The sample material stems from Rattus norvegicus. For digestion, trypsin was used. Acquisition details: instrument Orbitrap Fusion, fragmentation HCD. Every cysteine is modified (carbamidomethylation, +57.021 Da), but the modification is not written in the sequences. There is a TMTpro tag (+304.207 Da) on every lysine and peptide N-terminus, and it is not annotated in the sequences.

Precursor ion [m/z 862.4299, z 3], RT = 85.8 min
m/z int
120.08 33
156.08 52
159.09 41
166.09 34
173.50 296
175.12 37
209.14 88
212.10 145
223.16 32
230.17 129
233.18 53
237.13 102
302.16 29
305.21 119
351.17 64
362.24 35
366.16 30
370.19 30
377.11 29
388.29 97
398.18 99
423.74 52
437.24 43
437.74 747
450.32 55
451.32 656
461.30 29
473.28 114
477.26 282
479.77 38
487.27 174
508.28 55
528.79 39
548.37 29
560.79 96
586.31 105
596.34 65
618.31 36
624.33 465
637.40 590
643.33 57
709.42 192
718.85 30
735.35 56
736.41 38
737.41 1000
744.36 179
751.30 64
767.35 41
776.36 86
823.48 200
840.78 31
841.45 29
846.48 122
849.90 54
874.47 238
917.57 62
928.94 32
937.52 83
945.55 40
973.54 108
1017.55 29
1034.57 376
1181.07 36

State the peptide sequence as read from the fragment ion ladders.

Precursor m/z 862.4299, charge 3+, neutral mass 2584.268 Da.

Stepping through the y ions from the C-terminus, beginning from water plus a proton (19.018):
y1 451.32: +432.30 = K(+304.21)
y2 637.40: +186.08 = W
y3 823.48: +186.08 = W
y4 937.52: +114.04 = N
y5 1034.57: +97.05 = P
Subtract the last y ion from the whole peptide (MH+): 1550.71 = a gap, not read here

Beginning at a proton (1.007), read the b ions from the N-terminus:
b1 362.24: +361.23 = G with the terminal +304.21
b2 477.26: +115.02 = D
b3 624.33: +147.07 = F
b4 737.41: +113.08 = L/I
b5 874.47: +137.06 = H
b6 973.54: +99.07 = V

From b 973.54, y 1034.57 and the neutral mass: 578.17 = a gap, not read here

Putting the steps together: GDFLHV<gap 578.17>PNWWK. This is not a full sequence. Read L as L or I.

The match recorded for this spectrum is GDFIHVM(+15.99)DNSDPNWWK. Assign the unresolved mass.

The gap of 578.17 is M(+15.99)DNSD, calculated 578.164.
Calculated mass 2584.267 Da; observed 2584.268 Da.

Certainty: high
Marked peaks: Imm-F (120.08), Imm-W (159.09), int(HV-CO) (209.14), int(PN) (212.10), int(HV) (237.13), intact tag (305.21), b1 (362.24), int(M(+15.99)DN) (377.11), int(PNW) (398.18), b5 2+ (437.74), y1 (451.32), b2 (477.26), b6 2+ (487.27), b7 2+ (560.79), a3 (596.34), b8 2+ (618.31), b3 (624.33), y2 (637.40), a4 (709.42), b10 2+ (718.85), b4 (737.41), b11-H2O 2+ (767.35), b11 2+ (776.36), y3 (823.48), a5 (846.48), b5 (874.47), y4 (937.52), a6 (945.55), b6 (973.54), y5-NH3 (1017.55), y5 (1034.57)